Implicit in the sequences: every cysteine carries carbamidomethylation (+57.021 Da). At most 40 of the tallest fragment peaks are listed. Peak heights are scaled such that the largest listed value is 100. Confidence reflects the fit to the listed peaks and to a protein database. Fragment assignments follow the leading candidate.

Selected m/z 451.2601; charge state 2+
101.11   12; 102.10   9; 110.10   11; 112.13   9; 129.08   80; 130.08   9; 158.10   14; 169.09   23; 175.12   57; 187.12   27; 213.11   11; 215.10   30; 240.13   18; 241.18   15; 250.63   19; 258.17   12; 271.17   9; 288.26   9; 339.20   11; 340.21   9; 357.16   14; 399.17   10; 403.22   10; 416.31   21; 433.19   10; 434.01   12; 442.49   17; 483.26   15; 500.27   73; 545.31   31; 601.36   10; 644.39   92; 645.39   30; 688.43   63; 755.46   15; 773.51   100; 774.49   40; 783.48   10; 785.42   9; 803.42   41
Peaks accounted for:
y(1) +R 175.12
y(2) +L 288.26
y(3) +Q 416.31
y(4) +E 545.31
y(5) +V 644.39
y(6) +E 773.51
b(2) +KE 258.17
b(3) +V 357.16
y(1)-NH3 158.10
y(2)-NH3 271.17
y(6)-H2O 755.46
b(2)-H2O 240.13
b(3)-H2O 339.20
a(1) 101.11
precursor-H2O++ 442.49
y(5) 13C 645.39
y(6) 13C 774.49
Leading candidate: KEVEQLR, 99%
Formula: C38H68N12O13; Precursor error: +3.1 ppm; Backbone bonds with an ion: 6 of 6; Residues whose order the peaks leave open: none

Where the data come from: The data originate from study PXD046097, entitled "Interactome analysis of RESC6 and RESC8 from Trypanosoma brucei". The sample was taken from Trypanosoma brucei. Conditions of this sample: strain: procyclic form 29-13; material: mitochondrial extract; extract: streptavidin pulldown of biotinylated proteins; genotype: RESC8-TurboID, RESC14 RNAi. Protease used: trypsin. Run on Orbitrap Fusion Lumos, fragmented with HCD. MS2 resolution: low (0.5 m/z tolerance).